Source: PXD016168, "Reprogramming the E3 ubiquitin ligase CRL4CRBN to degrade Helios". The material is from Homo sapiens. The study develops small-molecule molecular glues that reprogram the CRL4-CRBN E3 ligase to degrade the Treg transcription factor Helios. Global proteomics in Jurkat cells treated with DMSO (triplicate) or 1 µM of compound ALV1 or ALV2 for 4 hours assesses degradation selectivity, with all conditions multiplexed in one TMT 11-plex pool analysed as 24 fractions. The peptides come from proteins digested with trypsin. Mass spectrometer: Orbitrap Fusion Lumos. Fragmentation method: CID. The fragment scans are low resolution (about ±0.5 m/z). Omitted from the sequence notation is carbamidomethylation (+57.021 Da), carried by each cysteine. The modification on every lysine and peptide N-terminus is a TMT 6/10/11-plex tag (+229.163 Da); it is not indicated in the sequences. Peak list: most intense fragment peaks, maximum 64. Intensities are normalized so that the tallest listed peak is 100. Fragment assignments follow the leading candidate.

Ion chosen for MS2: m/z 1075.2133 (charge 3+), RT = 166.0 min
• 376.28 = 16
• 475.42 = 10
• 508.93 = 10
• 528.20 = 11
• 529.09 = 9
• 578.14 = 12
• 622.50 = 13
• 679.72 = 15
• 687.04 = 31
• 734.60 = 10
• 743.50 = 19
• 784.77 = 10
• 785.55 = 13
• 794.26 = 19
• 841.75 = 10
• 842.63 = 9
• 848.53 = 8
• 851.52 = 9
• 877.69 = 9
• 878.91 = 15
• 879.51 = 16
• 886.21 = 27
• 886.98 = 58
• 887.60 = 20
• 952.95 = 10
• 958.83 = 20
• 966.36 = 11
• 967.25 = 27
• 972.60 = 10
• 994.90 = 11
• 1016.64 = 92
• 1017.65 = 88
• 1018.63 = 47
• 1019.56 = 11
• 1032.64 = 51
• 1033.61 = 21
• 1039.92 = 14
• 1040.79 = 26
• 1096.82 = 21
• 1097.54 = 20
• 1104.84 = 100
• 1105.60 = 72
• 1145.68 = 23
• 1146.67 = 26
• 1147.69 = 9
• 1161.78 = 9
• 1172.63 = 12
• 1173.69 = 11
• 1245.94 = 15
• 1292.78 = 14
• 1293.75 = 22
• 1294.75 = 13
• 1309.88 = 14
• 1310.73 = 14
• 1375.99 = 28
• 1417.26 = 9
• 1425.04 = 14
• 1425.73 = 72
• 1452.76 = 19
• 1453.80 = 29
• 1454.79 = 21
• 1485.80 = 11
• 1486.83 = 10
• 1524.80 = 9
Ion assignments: 376.28 y1; 475.42 y2; 508.93 y7²⁺; 622.50 b9²⁺; 687.04 b10²⁺; 734.60 y4; 743.50 b11²⁺; 794.26 b12²⁺; 848.53 y5; 877.69 b14-H2O²⁺; 972.60 b6; 1016.64 y7; 1039.92 b16²⁺; 1104.84 b17²⁺; 1145.68 y8; 1172.63 b8; 1173.69 b8 M+1; 1245.94 b20²⁺; 1292.78 y9; 1309.88 b21²⁺; 1425.04 b23²⁺; 1452.76 y10; 1485.80 b11; 1486.83 b11 M+1
Best match: AYHEQ(deam)LTVAEITNACFEPANQMVK
P(correct): 90%
Other possibilities: nothing close
Modifications: deamidation on Q5 | Elemental formula: C136[13C]8H225N33[15N]2O44S2 | Calculated monoisotopic mass: 3222.6095 Da | Cleavages seen: 15 of 23 | Organism: Homo sapiens | Neutral mass: 3222.618 Da | Stretches of unproven order: A1-L6, T7-V8, N13-A14, P18-A19